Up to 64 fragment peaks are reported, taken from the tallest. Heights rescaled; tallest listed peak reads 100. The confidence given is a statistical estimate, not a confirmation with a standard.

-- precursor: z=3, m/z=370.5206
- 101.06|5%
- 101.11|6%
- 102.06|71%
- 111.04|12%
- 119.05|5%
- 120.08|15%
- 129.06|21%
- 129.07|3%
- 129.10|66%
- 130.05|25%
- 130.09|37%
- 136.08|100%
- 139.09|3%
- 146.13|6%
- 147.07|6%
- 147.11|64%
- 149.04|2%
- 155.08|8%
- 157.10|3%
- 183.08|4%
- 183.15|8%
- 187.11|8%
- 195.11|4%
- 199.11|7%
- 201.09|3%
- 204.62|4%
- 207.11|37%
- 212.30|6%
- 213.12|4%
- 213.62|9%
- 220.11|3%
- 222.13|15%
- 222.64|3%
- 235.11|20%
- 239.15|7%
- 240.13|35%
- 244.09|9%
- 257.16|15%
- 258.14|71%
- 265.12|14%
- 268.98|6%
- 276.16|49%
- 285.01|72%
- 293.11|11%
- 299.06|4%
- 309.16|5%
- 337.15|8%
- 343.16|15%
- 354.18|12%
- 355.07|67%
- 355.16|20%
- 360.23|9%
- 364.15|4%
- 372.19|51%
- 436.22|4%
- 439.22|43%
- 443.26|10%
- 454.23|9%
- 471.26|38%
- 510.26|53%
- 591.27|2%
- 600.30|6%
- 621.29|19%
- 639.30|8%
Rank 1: KQDVEAYEK
Confidence: 99%
Modified residues: none; Chemical formula: C48H76N12O18; Precursor mass error: -0.1 ppm; Intensity explained: 73%; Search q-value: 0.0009; From protein: Dihydrolipoyllysine-residue succinyltransferase component of 2-oxoglutarate dehydrogenase complex (odhB, P16263); Location: 153-161; Taxon: Bacillus subtilis; Residues the ladder does not order: K1-Q2
Identified fragments:
- 101.06|5% "n/a"
- 101.11|6% "a1"
- 102.06|71% "E immonium"
- 111.04|12% "n/a"
- 119.05|5% "n/a"
- 120.08|15% "b2-H2O^2"
- 129.06|21% "n/a"
- 129.07|3% "n/a"
- 129.10|66% "y1-H2O"
- 130.05|25% "n/a"
- 130.09|37% "y1-NH3"
- 136.08|100% "Y immonium"
- 139.09|3% "n/a"
- 146.13|6% "n/a"
- 147.07|6% "n/a"
- 147.11|64% "y1"
- 149.04|2% "n/a"
- 155.08|8% "n/a"
- 157.10|3% "n/a"
- 183.08|4% "internal-EA-H2O"
- 183.15|8% "n/a"
- 187.11|8% "n/a"
- 195.11|4% "n/a"
- 199.11|7% "n/a"
- 201.09|3% "internal-EA"
- 204.62|4% "n/a"
- 207.11|37% "internal-AY-CO"
- 212.30|6% "n/a"
- 213.12|4% "n/a"
- 213.62|9% "n/a"
- 220.11|3% "y3^2"
- 222.13|15% "n/a"
- 222.64|3% "n/a"
- 235.11|20% "internal-AY"
- 239.15|7% "b2-H2O"
- 240.13|35% "b2-NH3"
- 244.09|9% "internal-QD"
- 257.16|15% "b2"
- 258.14|71% "y2-H2O"
- 265.12|14% "internal-YE-CO"
- 268.98|6% "n/a"
- 276.16|49% "y2"
- 285.01|72% "n/a"
- 293.11|11% "internal-YE"
- 299.06|4% "n/a"
- 309.16|5% "n/a"
- 337.15|8% "n/a"
- 343.16|15% "internal-QDV"
- 354.18|12% "b3-H2O"
- 355.07|67% "n/a"
- 355.16|20% "b3-NH3"
- 360.23|9% "n/a"
- 364.15|4% "internal-EAY"
- 372.19|51% "b3"
- 436.22|4% "n/a"
- 439.22|43% "y3"
- 443.26|10% "a4"
- 454.23|9% "b4-NH3"
- 471.26|38% "b4"
- 510.26|53% "y4"
- 591.27|2% "n/a"
- 600.30|6% "b5"
- 621.29|19% "y5-H2O"
- 639.30|8% "y5"

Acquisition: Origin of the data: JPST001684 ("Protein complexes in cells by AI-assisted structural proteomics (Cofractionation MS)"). Sample origin: Bacillus subtilis subsp. subtilis str. 168. Sample details: strain: 168. The digestion used trypsin. Mass spectrometer: Q Exactive.